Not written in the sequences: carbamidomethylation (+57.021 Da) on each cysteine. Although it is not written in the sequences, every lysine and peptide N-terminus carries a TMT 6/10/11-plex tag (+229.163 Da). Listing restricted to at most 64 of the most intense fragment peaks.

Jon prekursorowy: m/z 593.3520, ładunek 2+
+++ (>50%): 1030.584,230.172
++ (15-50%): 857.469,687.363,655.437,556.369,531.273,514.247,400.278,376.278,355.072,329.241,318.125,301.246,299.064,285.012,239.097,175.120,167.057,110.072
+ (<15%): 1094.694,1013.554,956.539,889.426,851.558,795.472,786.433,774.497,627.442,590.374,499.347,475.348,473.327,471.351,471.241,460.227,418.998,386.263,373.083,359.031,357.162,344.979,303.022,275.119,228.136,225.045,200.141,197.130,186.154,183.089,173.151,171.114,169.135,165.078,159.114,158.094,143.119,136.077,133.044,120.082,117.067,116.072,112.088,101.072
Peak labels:
175.120	y1 +R
531.273	y4 +PVC
687.363	y6 +GV
786.433	y7 +V
857.469	y8 +A
329.241	b1 +V
400.278	b2 +A
499.347	b3 +V
556.369	b4 +G
655.437	b5 +V
851.558	b7 +PV
158.094	y1-NH3
318.125	y2-NH3
514.247	y4-NH3
301.246	a1
471.351	a3
627.442	a5
228.136	AVG internal
357.162	PVC internal
112.088	imm(R-NH3)
133.044	imm(C(cam))
230.172	intact tag
Proposed peptide: VAVGVPVCR 99%
Theoretical neutral mass: 1184.6903 Da | Error: -0.7 ppm | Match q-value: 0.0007 | Taxon: Cupriavidus necator | Measured neutral mass: 1184.689 Da

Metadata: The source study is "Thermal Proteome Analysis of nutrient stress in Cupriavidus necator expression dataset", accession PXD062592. Biological source: Cupriavidus necator H16. Experimental condition: strain: H16; material: cells. Protease used: trypsin. Analysis was carried out on Q Exactive. The software merged each recognised isotope cluster into one peak at charge 1.